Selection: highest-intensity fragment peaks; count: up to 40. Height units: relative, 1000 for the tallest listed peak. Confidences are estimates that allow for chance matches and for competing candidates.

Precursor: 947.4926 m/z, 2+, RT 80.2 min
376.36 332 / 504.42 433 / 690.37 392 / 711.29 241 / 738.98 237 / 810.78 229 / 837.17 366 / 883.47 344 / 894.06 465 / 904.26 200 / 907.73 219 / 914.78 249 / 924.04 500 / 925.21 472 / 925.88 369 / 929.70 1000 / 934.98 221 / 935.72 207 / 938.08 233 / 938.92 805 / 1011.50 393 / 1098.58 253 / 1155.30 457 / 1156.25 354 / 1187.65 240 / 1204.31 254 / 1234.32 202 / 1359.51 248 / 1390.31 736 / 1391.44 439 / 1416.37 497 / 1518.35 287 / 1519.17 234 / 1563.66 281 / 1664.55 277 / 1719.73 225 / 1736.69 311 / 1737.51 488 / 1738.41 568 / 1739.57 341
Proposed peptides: {"[+229.1629]-TFGGFGSSSFGEQK[+229.1629]": "near certain, 99%"}
Elemental formula: C80[13C]8H130N18[15N]2O26
Theoretical neutral mass: 1892.9674 Da
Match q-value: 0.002
Precursor neutral mass: 1892.971 Da
Order not shown by the fragments: G4-F5, G11-E12
Peak labels: y4 at 690.37 | a5 at 711.29 | b5 at 738.98 | y5 at 837.17 | y6 at 924.04 | precursor-18^2+ at 938.08 | y7 at 1011.50 | y8 at 1098.58 | y9 at 1155.30 | y9 iso1 at 1156.25 | b10 at 1204.31 | y11 at 1359.51 | b12 at 1390.31 | b12 iso1 at 1391.44 | y12 at 1416.37 | b13 at 1518.35 | b13 iso1 at 1519.17 | y13 at 1563.66

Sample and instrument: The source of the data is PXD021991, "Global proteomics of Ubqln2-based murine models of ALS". Species in the dataset: Homo sapiens and Mus musculus. Sample details: material: hippocampus; tmt channels: Ubqln2 knockout and wild type littermates mixed; method: TMT10-plex SPS-MS3, Orbitrap Fusion; fraction: 2. Cleavage enzyme: trypsin. Acquired with CID fragmentation. MS2 resolution: low (0.5 m/z tolerance).